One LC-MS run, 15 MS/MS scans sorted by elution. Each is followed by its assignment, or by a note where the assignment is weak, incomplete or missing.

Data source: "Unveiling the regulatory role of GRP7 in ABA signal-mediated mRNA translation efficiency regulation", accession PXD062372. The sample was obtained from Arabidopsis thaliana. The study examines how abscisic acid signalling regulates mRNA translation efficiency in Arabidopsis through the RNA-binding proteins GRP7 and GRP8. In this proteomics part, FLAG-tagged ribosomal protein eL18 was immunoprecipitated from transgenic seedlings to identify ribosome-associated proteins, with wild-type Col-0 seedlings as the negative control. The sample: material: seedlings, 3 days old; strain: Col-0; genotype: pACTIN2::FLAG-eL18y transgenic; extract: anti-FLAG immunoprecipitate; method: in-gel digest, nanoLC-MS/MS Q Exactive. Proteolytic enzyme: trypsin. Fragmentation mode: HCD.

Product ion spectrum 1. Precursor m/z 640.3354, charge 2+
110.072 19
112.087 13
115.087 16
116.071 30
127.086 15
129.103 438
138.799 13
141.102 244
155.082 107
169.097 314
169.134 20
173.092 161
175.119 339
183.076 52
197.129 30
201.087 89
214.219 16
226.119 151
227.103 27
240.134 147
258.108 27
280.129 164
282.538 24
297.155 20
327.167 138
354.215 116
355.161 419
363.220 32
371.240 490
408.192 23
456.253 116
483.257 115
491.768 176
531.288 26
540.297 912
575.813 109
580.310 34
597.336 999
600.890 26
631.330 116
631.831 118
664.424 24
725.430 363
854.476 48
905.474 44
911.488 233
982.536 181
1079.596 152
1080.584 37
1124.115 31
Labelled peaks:
y1 +R 175.12
y3 +PV 371.24
y5 +PE 597.34
y6 +K 725.43
y6^2+ 363.22
y7 +E 854.48
y8 +G 911.49
y8^2+ 456.25
y9 +A 982.54
y9^2+ 491.77
y10 +P 1079.60
y10^2+ 540.30
y11^2+ +A 575.81
b2 +EA 201.09
y3-17 354.22
y4-17 483.26
y5-17 580.31
y10-18^2+ 531.29
b2-18 183.08
b3-18 280.13
b5-18 408.19
a2 173.09
prec-18^2+ 631.33
prec-17^2+ 631.83
AP-28 internal 141.10
AP internal 169.10
PV-28 internal 169.13
PV internal 197.13
PAG internal 226.12
PE internal 227.10
APA internal 240.13
AGE internal 258.11
APAG internal 297.16
PAGE internal 355.16
Imm-R-17 112.09
Candidates, best first:
- EAPAGEKPEPVR: 0.99
Formula: C55H90N16O19
Precursor error: -0.4 ppm
Matched intensity: 87%
Bond coverage: 9 of 11
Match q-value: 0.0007
Residues the ladder does not order: P8-E9, P10-V11

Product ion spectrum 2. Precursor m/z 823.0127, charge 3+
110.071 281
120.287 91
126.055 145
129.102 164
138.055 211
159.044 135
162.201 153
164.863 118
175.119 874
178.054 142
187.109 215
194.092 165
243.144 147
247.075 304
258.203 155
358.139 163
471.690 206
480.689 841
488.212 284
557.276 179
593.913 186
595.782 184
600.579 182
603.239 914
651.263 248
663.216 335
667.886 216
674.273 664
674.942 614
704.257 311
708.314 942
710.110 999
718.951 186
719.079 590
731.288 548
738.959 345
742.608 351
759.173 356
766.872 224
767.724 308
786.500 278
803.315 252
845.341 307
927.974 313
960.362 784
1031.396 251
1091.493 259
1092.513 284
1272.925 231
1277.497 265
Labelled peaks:
y9 1091.49
y10^2+ +V 595.78
b4 488.21
b5 +D 603.24
b6 +A 674.27
b7 +G 731.29
b8 +N 845.34
b9 +D 960.36
b9^2+ 480.69
b10 +A 1031.40
y1-18 129.10
b9-18^2+ 471.69
Candidates, best first:
- DRSEDAGNDAMDVDDEQQSNKK: 0.90
Formula: C94H151N31O45S
Precursor error: -1.6 ppm
Matched intensity: 32%
Bond coverage: 9 of 21
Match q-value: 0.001
Residues the ladder does not order: D1-E4, M11-D12, D14-K22

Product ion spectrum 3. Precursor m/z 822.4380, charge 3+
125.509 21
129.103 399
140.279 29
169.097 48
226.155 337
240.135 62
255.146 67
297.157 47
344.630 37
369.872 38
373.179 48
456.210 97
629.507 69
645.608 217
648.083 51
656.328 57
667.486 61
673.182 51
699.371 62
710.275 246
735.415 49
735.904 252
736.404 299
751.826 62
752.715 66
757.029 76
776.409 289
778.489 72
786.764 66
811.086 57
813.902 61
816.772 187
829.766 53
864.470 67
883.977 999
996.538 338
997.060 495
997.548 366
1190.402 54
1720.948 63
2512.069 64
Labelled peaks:
y10 864.47
y16^2+ 735.90
y19^2+ +PAQ 883.98
b6 699.37
y2-17 255.15
b2-18 240.14
b4-18 456.21
prec-17^3+ 816.77
PAQ internal 297.16
y16^2+ iso1 736.40
Candidates, best first:
- KEDTPKPAQPGQAPRPAGGAPAAPR: 0.60

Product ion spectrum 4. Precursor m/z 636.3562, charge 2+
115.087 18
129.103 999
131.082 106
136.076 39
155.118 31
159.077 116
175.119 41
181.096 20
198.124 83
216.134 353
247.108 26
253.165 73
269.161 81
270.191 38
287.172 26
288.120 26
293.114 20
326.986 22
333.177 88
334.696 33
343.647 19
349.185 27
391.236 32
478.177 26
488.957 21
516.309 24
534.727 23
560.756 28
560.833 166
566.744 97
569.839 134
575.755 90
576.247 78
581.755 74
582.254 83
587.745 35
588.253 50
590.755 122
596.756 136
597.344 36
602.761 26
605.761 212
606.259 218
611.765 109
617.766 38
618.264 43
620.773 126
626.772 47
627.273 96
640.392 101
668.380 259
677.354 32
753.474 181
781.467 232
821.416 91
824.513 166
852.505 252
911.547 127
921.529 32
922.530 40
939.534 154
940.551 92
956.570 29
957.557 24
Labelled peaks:
y3 +KAD 333.18
b2 +LR 270.19
b6 597.34
b7 +A 668.38
b7^2+ 334.70
b8 +L 781.47
b8^2+ 391.24
b9 +A 852.51
b10 +S 939.53
b12^2+ +KA 569.84
b2-17 253.17
b10-18 921.53
b12-18^2+ 560.83
a7 640.39
a8 753.47
a9 824.51
ASK-18 internal 269.16
ASK internal 287.17
Candidates, best first:
- LRGQAAALASKAD: 0.99
Formula: C53H94N18O18
Precursor error: -1.2 ppm
Matched intensity: 33%
Bond coverage: 7 of 12
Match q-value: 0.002
Protein's organism: Arabidopsis thaliana
Residues the ladder does not order: L1-R2, G3-A6, K11-A12

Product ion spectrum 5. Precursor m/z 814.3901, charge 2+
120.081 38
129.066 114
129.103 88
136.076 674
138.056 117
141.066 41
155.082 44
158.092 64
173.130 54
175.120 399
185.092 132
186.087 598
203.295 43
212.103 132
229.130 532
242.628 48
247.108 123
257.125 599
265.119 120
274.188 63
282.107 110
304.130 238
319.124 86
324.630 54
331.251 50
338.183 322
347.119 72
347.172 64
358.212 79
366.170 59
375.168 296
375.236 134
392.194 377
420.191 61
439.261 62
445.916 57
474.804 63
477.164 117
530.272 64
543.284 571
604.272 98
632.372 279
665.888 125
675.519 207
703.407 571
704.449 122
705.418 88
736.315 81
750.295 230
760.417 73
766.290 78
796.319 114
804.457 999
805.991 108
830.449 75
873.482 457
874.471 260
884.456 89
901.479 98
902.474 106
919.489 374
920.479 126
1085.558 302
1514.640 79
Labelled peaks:
y1 +R 175.12
y2 +V 274.19
y3 +T 375.24
y6 +SAV 632.37
y7 +A 703.41
y8 +T 804.46
b2 +AG 129.07
y1-17 158.09
y3-17 358.21
y9-17 901.48
Imm-Y 136.08
y9-17 iso1 902.47
Candidates, best first:
- AGDAYTMNTASAVTVR: 0.90
Formula: C67H110N20O25S
Precursor error: -0.9 ppm
Matched intensity: 30%
Bond coverage: 7 of 15
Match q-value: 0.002
Protein's organism: Arabidopsis thaliana
Residues the ladder does not order: A1-G2, D3-N8, S11-V13

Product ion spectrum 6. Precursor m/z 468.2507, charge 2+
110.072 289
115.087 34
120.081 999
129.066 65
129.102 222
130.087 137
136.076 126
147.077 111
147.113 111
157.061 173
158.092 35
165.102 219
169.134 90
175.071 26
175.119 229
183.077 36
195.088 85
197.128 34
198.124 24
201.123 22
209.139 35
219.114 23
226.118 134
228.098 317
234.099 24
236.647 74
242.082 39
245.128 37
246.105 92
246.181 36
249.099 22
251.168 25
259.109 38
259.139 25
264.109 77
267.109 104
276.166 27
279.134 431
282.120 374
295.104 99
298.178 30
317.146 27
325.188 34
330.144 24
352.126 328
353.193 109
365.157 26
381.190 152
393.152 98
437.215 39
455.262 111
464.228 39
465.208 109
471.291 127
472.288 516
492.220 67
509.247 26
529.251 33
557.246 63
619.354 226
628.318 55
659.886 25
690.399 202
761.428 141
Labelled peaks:
y1 +R 175.12
y2 +T 276.17
y4 +PV 472.29
y4^2+ 236.65
y5 +F 619.35
y6 +A 690.40
y7 +A 761.43
b2 +SS 175.07
b3 +A 246.11
b4 +A 317.15
y1-17 158.09
y2-17 259.14
y4-17 455.26
b2-18 157.06
b3-18 228.10
a2 147.08
PV-28 internal 169.13
PV internal 197.13
VT internal 201.12
AF internal 219.11
FP internal 245.13
PVT internal 298.18
Imm-F 120.08
Candidates, best first:
- SSAAFPVTR: 0.99
Formula: C41H66N12O13
Precursor error: -0.4 ppm
Matched intensity: 46%
Bond coverage: 6 of 8
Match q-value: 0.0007
Residues the ladder does not order: P6-V7

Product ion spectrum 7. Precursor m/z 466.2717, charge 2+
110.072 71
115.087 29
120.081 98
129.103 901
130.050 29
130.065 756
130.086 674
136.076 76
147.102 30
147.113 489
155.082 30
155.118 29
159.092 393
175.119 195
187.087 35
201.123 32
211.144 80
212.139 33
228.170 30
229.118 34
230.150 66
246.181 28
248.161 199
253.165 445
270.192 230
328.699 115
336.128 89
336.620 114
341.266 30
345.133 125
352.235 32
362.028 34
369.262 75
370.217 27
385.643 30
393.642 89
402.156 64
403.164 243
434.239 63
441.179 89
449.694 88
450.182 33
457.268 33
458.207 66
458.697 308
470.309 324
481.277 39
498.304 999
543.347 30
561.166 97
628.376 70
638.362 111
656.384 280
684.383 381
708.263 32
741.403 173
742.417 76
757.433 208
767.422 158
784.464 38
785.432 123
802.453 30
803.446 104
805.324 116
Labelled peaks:
y1 +K 147.11
y2 +T 248.16
y3 +W 434.24
b2 +LR 270.19
b3 +V 369.26
b4 +E 498.30
b5 +W 684.38
b6 +T 785.43
y1-18 129.10
y1-17 130.09
y2-18 230.15
b2-17 253.17
b3-17 352.24
b4-17 481.28
b6-18 767.42
a3 341.27
a4 470.31
a5 656.38
a6 757.43
prec-18^2+ 457.27
VE-28 internal 201.12
VE internal 229.12
Imm-W 159.09
Candidates, best first:
- LRVEWTK: 0.98
Formula: C43H70N12O11
Precursor error: +0.2 ppm
Matched intensity: 61%
Bond coverage: 5 of 6
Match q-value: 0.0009
Residues the ladder does not order: L1-R2

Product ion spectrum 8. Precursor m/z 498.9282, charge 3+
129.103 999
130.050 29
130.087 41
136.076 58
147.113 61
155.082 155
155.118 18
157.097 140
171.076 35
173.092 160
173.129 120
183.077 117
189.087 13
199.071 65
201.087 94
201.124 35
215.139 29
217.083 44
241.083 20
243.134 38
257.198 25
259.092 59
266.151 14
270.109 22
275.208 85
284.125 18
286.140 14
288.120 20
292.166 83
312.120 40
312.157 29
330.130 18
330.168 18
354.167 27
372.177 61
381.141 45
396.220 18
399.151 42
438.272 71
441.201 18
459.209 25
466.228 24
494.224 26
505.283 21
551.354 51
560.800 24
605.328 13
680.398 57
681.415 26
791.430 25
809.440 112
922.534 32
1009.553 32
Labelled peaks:
y1 +K 147.11
y2 +K 275.21
y3 +Y 438.27
y4 +L 551.35
y5 +E 680.40
y6 +E 809.44
y8 +SI 1009.55
y8^2+ 505.28
y10^2+ +AE 605.33
b2 +GV 157.10
b3 +E 286.14
y1-17 130.09
y2-18 257.20
y6-18 791.43
y6-18^2+ 396.22
y9-18^2+ 560.80
a2 129.10
EA-28 internal 173.09
SI-28 internal 173.13
EA-18 internal 183.08
ES-28 internal 189.09
ES-18 internal 199.07
EA internal 201.09
SI internal 201.12
IE-28 internal 215.14
ES internal 217.08
EE-18 internal 241.08
IE internal 243.13
EE internal 259.09
AES-18 internal 270.11
AES internal 288.12
YK internal 292.17
EAE-18 internal 312.12
ESI-18 internal 312.16
EAE internal 330.13
ESI internal 330.17
IEE-18 internal 354.17
IEE internal 372.18
ESIE internal 459.21
Imm-Y 136.08
Candidates, best first:
- GVEAESIEELYKK: 0.99
Formula: C66H107N15O24
Precursor error: +1.0 ppm
Matched intensity: 86%
Bond coverage: 9 of 12
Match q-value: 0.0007
Residues the ladder does not order: G1-V2, A4-E5, S6-I7

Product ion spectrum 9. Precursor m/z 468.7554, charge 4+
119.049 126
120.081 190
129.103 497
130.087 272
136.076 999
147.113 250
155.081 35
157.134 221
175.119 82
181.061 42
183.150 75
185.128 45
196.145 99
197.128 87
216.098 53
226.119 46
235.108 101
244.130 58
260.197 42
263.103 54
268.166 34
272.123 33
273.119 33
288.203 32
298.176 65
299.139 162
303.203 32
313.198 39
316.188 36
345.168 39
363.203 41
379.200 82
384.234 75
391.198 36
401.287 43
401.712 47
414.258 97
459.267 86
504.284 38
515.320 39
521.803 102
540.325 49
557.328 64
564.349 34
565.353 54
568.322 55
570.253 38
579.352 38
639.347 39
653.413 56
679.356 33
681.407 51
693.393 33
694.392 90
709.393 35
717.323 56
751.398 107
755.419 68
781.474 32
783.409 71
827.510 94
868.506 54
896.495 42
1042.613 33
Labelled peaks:
y1 +K 147.11
y2 +L 260.20
y5 +PSA 515.32
y8 +GVR 827.51
y8^2+ 414.26
y10^2+ +SQ 521.80
y13^2+ +DFL 709.39
b4 570.25
b5 +F 717.32
y1-18 129.10
y1-17 130.09
y6-18 653.41
a2 299.14
AL-28 internal 157.13
AL internal 185.13
SQ internal 216.10
DF-28 internal 235.11
KD internal 244.13
DF internal 263.10
SQG internal 273.12
GVR internal 313.20
KDF internal 391.20
KDFL internal 504.28
Imm-F 120.08
Imm-Y 136.08
Candidates, best first:
- YYKDFLSQGVRPSALK: 0.99
Formula: C87H134N22O24
Precursor error: -0.9 ppm
Matched intensity: 62%
Bond coverage: 8 of 15
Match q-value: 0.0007
Residues the ladder does not order: Y1-K3, S7-Q8, G9-R11, P12-A14

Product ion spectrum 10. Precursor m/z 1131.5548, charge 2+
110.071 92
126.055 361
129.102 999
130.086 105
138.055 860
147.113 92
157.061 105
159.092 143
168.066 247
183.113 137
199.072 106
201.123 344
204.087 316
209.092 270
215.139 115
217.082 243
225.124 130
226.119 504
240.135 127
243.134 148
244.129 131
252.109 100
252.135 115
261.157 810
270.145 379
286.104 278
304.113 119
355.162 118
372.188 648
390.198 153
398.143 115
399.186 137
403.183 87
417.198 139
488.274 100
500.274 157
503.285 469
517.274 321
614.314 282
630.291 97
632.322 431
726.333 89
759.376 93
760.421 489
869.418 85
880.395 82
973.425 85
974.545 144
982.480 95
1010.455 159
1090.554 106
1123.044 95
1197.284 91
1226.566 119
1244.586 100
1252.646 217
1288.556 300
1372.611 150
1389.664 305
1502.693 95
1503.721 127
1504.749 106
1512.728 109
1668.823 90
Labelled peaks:
y1 +K 147.11
y2 +N 261.16
y3 +E 390.20
y4 +L 503.29
y5 +E 632.32
y6 +K 760.42
y8 +TI 974.55
y10 +YD 1252.65
y12 +NH 1503.72
b2 +LS 201.12
b4 +SE 417.20
b7 +VGW 759.38
b9 +NH 1010.46
b11 +YD 1288.56
b13 +TI 1502.69
y1-18 129.10
y1-17 130.09
y2-17 244.13
y3-18 372.19
y5-18 614.31
b2-18 183.11
b3-18 270.15
b4-18 399.19
a9 982.48
prec-17^2+ 1123.04
SE-18 internal 199.07
TI internal 215.14
SE internal 217.08
EL-18 internal 225.12
EL internal 243.13
NH internal 252.11
SSE-18 internal 286.10
SSE internal 304.11
SSEV internal 403.18
KELE internal 500.27
Imm-H 110.07
Imm-W 159.09
Candidates, best first:
- LSSEVGWNHYDTIKELENK: 0.99
Formula: C100H152N26O34
Precursor error: -0.6 ppm
Matched intensity: 63%
Bond coverage: 11 of 18
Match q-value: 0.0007
Protein's organism: Arabidopsis thaliana
Residues the ladder does not order: L1-S2, S3-E4, V5-W7, N8-H9, Y10-D11, T12-I13

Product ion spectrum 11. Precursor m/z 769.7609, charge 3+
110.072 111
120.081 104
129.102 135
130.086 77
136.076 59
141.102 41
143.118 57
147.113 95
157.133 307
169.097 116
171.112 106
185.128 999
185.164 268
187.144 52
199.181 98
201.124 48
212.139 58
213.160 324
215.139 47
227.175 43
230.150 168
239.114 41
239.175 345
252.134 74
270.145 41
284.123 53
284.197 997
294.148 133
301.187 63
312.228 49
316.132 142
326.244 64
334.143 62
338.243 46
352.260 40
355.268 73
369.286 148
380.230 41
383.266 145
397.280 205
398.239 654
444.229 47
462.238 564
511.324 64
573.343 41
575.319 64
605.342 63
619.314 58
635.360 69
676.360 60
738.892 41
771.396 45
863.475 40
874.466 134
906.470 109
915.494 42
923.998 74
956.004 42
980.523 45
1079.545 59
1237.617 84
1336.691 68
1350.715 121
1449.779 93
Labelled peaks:
y1 +K 147.11
y2 +M(ox) 294.15
y4 +PA 462.24
y5 +I 575.32
y10^2+ 605.34
y16^2+ 906.47
y17^2+ +V 956.00
b2 +IA 185.13
b3 +V 284.20
b4 +L 397.28
y1-18 129.10
y1-17 130.09
y2-64 230.15
y3-64 301.19
y4-64 398.24
y4-18 444.23
y5-64 511.32
y10-64^2+ 573.34
y16-64^2+ 874.47
y17-64^2+ 924.00
a2 157.13
a4 369.29
PA-28 internal 141.10
AV-28 internal 143.12
PA internal 169.10
AV internal 171.11
VL-28 internal 185.16
TI-28 internal 187.14
VL internal 213.16
TI internal 215.14
VLV internal 312.23
PAM(ox) internal 316.13
AVLV internal 383.27
Imm-H 110.07
Candidates, best first:
- IAVLVGTITDDLRVHEIPAM(ox)K: 0.90
Formula: C102H175N27O31S
Precursor error: -2.6 ppm
Matched intensity: 76%
Bond coverage: 9 of 20
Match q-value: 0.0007
Residues the ladder does not order: I1-A2, G6-D11, L12-E16, P18-A19

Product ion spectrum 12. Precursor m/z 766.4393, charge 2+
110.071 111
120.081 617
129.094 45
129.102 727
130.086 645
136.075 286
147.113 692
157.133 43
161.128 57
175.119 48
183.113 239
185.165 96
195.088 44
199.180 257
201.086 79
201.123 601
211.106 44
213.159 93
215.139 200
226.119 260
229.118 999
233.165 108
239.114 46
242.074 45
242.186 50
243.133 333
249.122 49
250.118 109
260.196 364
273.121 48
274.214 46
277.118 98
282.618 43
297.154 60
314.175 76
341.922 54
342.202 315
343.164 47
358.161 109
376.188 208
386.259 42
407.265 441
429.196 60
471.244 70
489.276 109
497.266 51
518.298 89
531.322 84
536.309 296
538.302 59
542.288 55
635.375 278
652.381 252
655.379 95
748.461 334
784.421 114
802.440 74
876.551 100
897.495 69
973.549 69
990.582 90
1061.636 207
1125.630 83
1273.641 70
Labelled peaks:
y1 +K 147.11
y2 +I 260.20
y3 +F 407.27
y4 +E 536.31
y5 +V 635.38
y6 +I 748.46
y7 +K 876.55
y8 +N 990.58
y9 +A 1061.64
y9^2+ 531.32
y11^2+ +LE 652.38
b2 +LD 229.12
b3 +L 342.20
b4 +E 471.24
b5 +A 542.29
b7 +NK 784.42
b8 +I 897.50
b10 +VE 1125.63
y1-18 129.10
y1-17 130.09
y2-18 242.19
y4-18 518.30
b2-18 211.11
a2 201.12
IV-28 internal 185.17
EA internal 201.09
IV internal 213.16
LE-28 internal 215.14
LE internal 243.13
EF-28 internal 249.12
EF internal 277.12
DLE internal 358.16
VEF internal 376.19
DLEA internal 429.20
Imm-F 120.08
Candidates, best first:
- LDLEANKIVEFIK: 0.99
Formula: C71H118N16O21
Precursor error: -1.1 ppm
Matched intensity: 77%
Bond coverage: 11 of 12
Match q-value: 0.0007
Protein's organism: Arabidopsis thaliana
Residues the ladder does not order: L1-D2

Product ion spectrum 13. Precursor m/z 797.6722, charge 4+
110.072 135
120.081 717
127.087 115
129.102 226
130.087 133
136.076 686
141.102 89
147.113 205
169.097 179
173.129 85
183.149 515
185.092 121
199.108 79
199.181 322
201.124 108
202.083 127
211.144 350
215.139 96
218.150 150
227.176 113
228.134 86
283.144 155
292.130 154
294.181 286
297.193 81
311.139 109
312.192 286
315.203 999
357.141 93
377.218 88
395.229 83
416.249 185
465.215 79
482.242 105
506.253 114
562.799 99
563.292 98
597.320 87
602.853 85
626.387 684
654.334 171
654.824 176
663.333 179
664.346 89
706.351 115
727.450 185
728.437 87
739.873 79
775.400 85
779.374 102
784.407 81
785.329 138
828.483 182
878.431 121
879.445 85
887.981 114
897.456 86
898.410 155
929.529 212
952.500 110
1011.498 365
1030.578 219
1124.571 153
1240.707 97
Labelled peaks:
y1 +K 147.11
y2 +A 218.15
y3 +P 315.20
y4 +T 416.25
y6 +PL 626.39
y8 +TT 828.48
y9 +T 929.53
y10 +T 1030.58
y12 +PL 1240.71
b2 +II 227.18
b10 897.46
b11 +N 1011.50
b11^2+ 506.25
b12^2+ +L 562.80
b14^2+ +NS 663.33
y1-18 129.10
y1-17 130.09
y2-17 201.12
y3-18 297.19
b10-18 879.45
b14-18^2+ 654.33
b14-17^2+ 654.82
b16-17^2+ 739.87
a2 199.18
AP-28 internal 141.10
AP internal 169.10
PL-28 internal 183.15
TP internal 199.11
NS internal 202.08
PL internal 211.14
LT internal 215.14
NL internal 228.13
YF-28 internal 283.14
GAY internal 292.13
PLT-18 internal 294.18
YF internal 311.14
PLT internal 312.19
Imm-H 110.07
Imm-F 120.08
Imm-Y 136.08
Candidates, best first:
- IIGFHGSAGGNLNSLGAYFAPLTTTTPLTPAK: 0.90
Formula: C146H227N37O43
Precursor error: -3.7 ppm
Matched intensity: 78%
Bond coverage: 14 of 31
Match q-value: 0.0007
Residues the ladder does not order: G3-G10, N13-S14, L15-A20, P21-L22, P27-L28

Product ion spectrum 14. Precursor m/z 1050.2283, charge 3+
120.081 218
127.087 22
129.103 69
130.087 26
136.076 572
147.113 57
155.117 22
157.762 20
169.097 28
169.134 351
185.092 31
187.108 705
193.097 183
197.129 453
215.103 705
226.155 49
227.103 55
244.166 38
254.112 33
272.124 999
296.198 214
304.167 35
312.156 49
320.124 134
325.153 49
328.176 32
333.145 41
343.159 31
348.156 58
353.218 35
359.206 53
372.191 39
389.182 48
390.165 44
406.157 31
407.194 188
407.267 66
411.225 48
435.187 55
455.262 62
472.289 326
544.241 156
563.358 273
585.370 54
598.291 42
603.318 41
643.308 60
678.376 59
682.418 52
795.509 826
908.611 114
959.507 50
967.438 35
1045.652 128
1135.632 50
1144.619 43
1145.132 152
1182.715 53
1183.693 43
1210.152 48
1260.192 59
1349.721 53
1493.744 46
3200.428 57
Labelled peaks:
y4 472.29
y5 +I 585.37
y7 +PL 795.51
y9 +HI 1045.65
y10 +H 1182.72
y22^2+ 1144.62
y23^2+ +M 1210.15
b2 +DV 215.10
b3 +G 272.12
b4 +Y 435.19
y4-17 455.26
y22-18^2+ 1135.63
b3-18 254.11
a2 187.11
a4 407.19
PV-28 internal 169.13
PS internal 185.09
PV internal 197.13
PVV internal 296.20
Imm-Y 136.08
Candidates, best first:
- DVGYPVVMGSGVAAASTYLQHHIPLIPSRI: 0.90
Formula: C143H226N38O40S
Precursor error: +2.9 ppm
Matched intensity: 67%
Bond coverage: 10 of 29
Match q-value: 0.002
Residues the ladder does not order: D1-V2, P5-V7, G9-Q20, H22-I23, P24-L25, P27-I30

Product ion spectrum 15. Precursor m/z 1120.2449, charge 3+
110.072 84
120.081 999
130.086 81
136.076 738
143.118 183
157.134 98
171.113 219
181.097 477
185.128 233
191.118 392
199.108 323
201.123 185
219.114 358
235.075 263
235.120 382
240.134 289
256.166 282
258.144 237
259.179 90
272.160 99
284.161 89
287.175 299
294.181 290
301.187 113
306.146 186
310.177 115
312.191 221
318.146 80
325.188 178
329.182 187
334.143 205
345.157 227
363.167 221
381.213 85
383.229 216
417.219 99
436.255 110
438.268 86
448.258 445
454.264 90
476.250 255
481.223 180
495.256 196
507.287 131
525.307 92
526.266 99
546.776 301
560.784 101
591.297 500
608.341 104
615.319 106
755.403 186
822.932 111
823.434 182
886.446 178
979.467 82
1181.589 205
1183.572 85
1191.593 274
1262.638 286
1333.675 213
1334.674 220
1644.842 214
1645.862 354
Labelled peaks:
y2 +YK 310.18
y3 +A 381.21
y4 +N 495.26
y5 +I 608.34
y6 +F 755.40
y7 +M 886.45
y9^2+ +PH 560.78
y10 +A 1191.59
y11 +A 1262.64
y12 +A 1333.68
y15 +PTL 1644.84
y15^2+ 822.93
b2 +FA 219.11
b3 +S 306.15
b4 +G 363.17
b5 +I 476.25
b12 1181.59
y1-17 130.09
b4-18 345.16
b10-18 979.47
a2 191.12
a5 448.26
GI-28 internal 143.12
LA-28 internal 157.13
GI internal 171.11
PT-18 internal 181.10
LA internal 185.13
PT internal 199.11
IS internal 201.12
SM(ox) internal 235.08
PH internal 235.12
AAP internal 240.13
ALA internal 256.17
SGI internal 258.14
SLA internal 272.16
PTL-18 internal 294.18
PTL internal 312.19
ASGI internal 329.18
SM(ox)V internal 334.14
PTLA internal 383.23
PTLAA internal 454.26
Imm-H 110.07
Imm-F 120.08
Imm-Y 136.08
y15^2+ iso1 823.43
y12 iso1 1334.67
Candidates, best first:
- FASGISM(ox)VTSLALAVSYPTLAAAPHMFINAYK: 0.99
Formula: C155H240N36O43S2
Precursor error: -0.4 ppm
Matched intensity: 79%
Bond coverage: 16 of 31
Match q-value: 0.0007
Residues the ladder does not order: F1-A2, S6-A12, L13-Y17, P18-L20, P24-H25, Y31-K32